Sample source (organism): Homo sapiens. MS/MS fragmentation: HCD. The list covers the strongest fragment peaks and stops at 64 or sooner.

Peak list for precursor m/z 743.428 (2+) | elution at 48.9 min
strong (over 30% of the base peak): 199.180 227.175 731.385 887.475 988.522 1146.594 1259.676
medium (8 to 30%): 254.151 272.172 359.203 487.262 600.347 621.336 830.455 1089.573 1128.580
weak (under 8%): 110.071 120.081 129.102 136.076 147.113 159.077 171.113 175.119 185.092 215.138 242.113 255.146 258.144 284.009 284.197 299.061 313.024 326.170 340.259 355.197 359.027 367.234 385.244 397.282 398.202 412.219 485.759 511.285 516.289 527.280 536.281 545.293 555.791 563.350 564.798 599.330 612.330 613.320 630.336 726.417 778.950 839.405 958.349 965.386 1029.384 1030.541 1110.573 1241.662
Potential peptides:
- LLIGTTGVMLQSPR (confidence 99%)
Elemental formula: C65H116N18O19S
Order taken from the database: none
Identified fragments: 175.119 (y1), 272.172 (y2), 359.203 (y3), 487.262 (y4), 600.347 (y5), 731.385 (y6), 830.455 (y7), 887.475 (y8), 988.522 (y9), 1089.573 (y10), 545.293 (y10++), 1146.594 (y11), 1259.676 (y12), 630.336 (y12++), 227.175 (b2), 340.259 (b3), 397.282 (b4), 255.146 (y2-NH3), 485.759 (y9-H2O++), 536.281 (y10-H2O++), 1128.580 (y11-H2O), 564.798 (y11-H2O++), 1241.662 (y12-H2O), 621.336 (y12-H2O++), 199.180 (a2), 159.077 (int. GT), 171.113 (int. IG), 185.092 (int. SP), 258.144 (int. TGV), 284.197 (int. LIG), 385.244 (int. LIGT)